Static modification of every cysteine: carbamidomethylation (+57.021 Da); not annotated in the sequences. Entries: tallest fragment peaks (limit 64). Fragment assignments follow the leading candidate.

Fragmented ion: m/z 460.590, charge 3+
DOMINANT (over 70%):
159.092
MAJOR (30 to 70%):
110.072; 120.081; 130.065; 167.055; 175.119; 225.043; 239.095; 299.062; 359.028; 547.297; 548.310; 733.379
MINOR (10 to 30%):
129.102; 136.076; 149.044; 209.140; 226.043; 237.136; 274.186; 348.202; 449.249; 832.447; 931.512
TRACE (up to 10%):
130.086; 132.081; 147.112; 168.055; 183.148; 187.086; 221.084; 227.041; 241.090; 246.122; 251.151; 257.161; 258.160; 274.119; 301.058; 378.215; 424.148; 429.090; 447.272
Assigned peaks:
* 175.119 = y1
* 274.186 = y2
* 547.297 = y4
* 733.379 = y5
* 832.447 = y6
* 931.512 = y7
* 449.249 = b4
* 548.310 = b5
* 257.161 = y2-NH3
* 209.140 = int. HV-CO
* 237.136 = int. HV
* 246.122 = int. WS-CO
* 251.151 = int. IH
* 274.119 = int. WS
* 348.202 = int. PIH
* 447.272 = int. PIHV
* 110.072 = imm(H)
* 159.092 = imm(W)
Sequence: TPIHVVWSWVR
Chance of being right: 99%
Runners-up: none
PTMs: none
Elemental formula: C67H98N18O14
Calculated monoisotopic mass: 1378.7510 Da
Backbone bonds with an ion: 6 of 10
Protein match: ER lumen protein retaining receptor family protein (At4g38790, Q8LD89)
Location: 7-17
Taxon: Arabidopsis thaliana
Measured neutral mass: 1378.748 Da
Stretches of unproven order: T1-H4, S8-W9

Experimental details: Sample species: Arabidopsis thaliana. Experimental condition: strain: Col-0; material: roots; treatment: naphthyl acetic acid; dose: 5 µM; time: 3 days after treatment (17 days growth); medium: 0.3x Murashige and Skoog, 1% sucrose, liquid; extract: anti-GFP co-immunoprecipitation of crosslinked microsomes. Proteolysis was carried out with trypsin. MS used: Q Exactive.